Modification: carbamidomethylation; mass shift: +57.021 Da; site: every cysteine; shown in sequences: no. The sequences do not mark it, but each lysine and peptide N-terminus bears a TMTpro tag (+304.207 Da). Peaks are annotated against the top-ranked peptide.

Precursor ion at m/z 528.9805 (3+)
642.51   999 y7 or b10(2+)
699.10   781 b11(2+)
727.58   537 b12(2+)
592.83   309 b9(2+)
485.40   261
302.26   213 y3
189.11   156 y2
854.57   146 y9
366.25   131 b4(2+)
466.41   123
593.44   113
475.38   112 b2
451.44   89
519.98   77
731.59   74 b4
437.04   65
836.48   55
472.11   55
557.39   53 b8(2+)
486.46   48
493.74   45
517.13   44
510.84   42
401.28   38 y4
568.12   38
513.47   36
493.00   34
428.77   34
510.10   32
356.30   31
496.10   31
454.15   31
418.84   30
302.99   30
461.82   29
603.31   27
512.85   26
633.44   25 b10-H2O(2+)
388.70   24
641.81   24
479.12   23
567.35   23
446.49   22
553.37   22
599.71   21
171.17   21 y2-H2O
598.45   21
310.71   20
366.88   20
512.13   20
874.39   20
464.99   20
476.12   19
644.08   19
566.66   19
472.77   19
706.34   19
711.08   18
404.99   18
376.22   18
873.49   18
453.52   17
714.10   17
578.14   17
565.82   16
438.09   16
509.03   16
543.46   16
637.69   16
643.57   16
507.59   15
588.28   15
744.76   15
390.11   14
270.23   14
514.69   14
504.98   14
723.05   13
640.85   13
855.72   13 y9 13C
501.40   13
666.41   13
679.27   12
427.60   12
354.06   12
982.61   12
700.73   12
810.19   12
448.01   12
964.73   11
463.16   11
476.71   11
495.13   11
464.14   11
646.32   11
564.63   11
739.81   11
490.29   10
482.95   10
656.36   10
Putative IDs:
#1 AVQQPDGLAVLGI, 99%
Mods: only the fixed ones | Chemical formula: C65[13C]7H122N16[15N]2O21 | Calculated monoisotopic mass: 1583.9207 Da | Precursor mass error: -0.7 ppm | Matched intensity: 60% | Cleavages seen: 7 of 12 | Protein: Carbonic anhydrase 2 (Ca2, P00920) | Position in protein: 133-145 | Measured neutral mass: 1583.920 Da | Peptide ends: one end was not made by the enzyme

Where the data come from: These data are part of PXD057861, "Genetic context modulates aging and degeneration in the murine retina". Organism of origin: Mus musculus. Conditions of this sample: material: retina; mixed conditions: nine mouse strains at 4, 12 and 18 months, both sexes, plus pooled carrier channel. The enzyme used for digestion was trypsin. Acquisition: CID on Orbitrap Eclipse. The fragment scans are low resolution (about ±0.5 m/z).